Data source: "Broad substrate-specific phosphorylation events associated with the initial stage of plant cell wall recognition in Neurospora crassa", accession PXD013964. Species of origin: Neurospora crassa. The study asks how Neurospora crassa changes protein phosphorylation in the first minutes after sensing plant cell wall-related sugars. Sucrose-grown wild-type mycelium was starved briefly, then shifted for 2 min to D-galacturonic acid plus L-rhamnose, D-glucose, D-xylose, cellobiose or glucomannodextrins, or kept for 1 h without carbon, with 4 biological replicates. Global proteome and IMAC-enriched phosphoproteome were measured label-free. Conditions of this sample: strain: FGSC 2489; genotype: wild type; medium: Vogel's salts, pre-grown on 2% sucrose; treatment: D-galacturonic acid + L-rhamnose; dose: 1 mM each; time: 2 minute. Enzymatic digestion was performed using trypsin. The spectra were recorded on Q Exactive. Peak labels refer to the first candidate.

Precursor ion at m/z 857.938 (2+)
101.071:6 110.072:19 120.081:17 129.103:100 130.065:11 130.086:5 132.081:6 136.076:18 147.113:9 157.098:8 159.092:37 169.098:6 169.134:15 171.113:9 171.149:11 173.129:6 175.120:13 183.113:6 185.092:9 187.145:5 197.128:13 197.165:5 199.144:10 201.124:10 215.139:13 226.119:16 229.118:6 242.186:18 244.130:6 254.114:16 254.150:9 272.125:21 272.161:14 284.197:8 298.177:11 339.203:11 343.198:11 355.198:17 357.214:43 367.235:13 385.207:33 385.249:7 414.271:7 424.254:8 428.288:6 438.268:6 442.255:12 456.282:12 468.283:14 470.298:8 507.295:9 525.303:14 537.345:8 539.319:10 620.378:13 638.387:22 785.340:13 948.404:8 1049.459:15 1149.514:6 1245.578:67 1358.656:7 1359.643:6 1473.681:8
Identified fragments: 175.12 = y1 +R | 785.34 = y6 | 948.40 = y7 +Y | 1049.46 = y8 +T | 1245.58 = y10 +PV | 1358.66 = y11 +L | 1473.68 = y12 +D | 242.19 = b2 +LK | 357.21 = b3 +D | 470.30 = b4 +L | 339.20 = b3-H2O | 298.18 = int(PVT) | 120.08 = imm. F | 136.08 = imm. Y
Call: LKDLPVTYSMMNFR
ID confidence: 0.99
Formula: C77H123N19O21S2 | Share of listed intensity explained: 28% | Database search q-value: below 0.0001 | Species: Neurospora crassa